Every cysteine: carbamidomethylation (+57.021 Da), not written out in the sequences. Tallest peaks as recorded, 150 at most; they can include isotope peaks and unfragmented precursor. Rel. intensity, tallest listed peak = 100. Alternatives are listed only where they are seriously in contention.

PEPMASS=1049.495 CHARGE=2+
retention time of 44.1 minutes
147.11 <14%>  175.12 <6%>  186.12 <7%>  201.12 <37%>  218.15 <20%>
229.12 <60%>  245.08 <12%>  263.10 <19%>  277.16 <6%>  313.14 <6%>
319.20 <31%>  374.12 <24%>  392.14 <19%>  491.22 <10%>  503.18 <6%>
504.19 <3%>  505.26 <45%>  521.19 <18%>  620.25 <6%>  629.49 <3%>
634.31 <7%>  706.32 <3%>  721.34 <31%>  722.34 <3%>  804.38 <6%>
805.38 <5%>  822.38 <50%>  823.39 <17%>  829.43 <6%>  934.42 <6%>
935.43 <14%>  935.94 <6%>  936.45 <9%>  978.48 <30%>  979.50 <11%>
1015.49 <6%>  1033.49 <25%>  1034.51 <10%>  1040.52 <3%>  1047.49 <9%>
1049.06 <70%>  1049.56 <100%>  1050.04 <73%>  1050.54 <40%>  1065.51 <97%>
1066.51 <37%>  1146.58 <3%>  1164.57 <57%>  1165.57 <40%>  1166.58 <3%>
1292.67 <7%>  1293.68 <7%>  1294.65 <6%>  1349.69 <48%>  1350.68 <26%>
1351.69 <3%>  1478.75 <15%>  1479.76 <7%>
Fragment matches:
ion	m/z
y1	147.11
GK internal	186.12
a2	201.12
y2	218.15
b2	229.12
DE internal	245.08
FD internal	263.10
y3	319.20
EFD internal	392.14
b4	491.22
y5	505.26
EFDE internal	521.19
b5	620.25
y6	634.31
y7	721.34
y7 13C	722.34
y16^2+	804.38
y8	822.38
y8 13C	823.39
b8	934.42
y18^2+	935.43
y10	978.48
b9	1033.49
y11-18	1047.49
y11	1065.51
y11 13C	1066.51
y12-18	1146.58
y12	1164.57
y12 13C	1165.57
y12 13C2	1166.58
y13	1292.67
y13 13C	1293.68
y14	1349.69
y14 13C	1350.68
y14 13C2	1351.69
y15	1478.75
y15 13C	1479.76
Peptide: VEFDEEGKVSGVTSEGETAK - very strong
PTMs: none
Explained intensity: 68%
Bond coverage: 15 of 19
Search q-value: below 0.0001
Observed mass: 2096.975 Da
Residues the ladder does not order: V1-E2, F3-D4, G11-V12, G16-E17

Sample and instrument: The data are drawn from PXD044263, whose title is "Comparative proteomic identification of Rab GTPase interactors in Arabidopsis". This one is from Arabidopsis thaliana. Sample details: strain: Col-0; material: roots; treatment: naphthyl acetic acid; dose: 5 µM; time: 3 days after treatment (17 days growth); medium: 0.3x Murashige and Skoog, 1% sucrose, liquid; extract: anti-GFP co-immunoprecipitation of crosslinked microsomes. Peptides were generated by digestion with trypsin. Data acquired on Q Exactive.